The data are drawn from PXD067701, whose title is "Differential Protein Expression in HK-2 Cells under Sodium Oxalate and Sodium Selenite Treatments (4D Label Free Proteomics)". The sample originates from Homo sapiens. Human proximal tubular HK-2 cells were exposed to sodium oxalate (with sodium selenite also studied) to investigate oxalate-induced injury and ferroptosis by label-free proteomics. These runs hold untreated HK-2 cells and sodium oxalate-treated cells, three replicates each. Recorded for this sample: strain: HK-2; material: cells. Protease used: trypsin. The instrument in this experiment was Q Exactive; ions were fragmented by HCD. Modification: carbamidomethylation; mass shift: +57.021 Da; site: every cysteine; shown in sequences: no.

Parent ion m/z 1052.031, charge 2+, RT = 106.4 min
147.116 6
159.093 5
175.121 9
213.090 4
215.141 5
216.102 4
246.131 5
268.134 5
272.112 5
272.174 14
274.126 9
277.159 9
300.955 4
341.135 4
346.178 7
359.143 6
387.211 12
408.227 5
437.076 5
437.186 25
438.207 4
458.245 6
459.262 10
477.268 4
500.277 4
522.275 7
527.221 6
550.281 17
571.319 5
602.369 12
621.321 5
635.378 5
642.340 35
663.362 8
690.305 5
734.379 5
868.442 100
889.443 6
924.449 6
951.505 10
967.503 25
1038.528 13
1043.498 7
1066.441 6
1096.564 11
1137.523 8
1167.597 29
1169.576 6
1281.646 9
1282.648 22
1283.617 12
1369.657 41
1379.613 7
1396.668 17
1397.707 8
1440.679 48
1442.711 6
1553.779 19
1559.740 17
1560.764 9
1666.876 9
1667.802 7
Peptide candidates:
- YLCLLASDAEVPEPCLPR, probability 99%
Share of listed intensity explained: 63% | Protein: DNA-directed RNA polymerase, mitochondrial (POLRMT, O00411) | Observed mass: 2102.047 Da | Residues the ladder does not order: Y1-L2, P12-E13, P14-L16
Fragment matches:
175.121  y1
246.131  int(LC-CO)
272.174  y2
274.126  int(LC)
277.159  b2
387.211  int(LCL)
437.186  b3
458.245  int(CLLA)
550.281  b4
642.340  y5
663.362  b5
734.379  b6
868.442  y7
967.503  y8
1043.498  prec-NH3++
1096.564  y9
1167.597  y10
1282.648  y11
1369.657  y12
1440.679  y13
1553.779  y14
1666.876  y15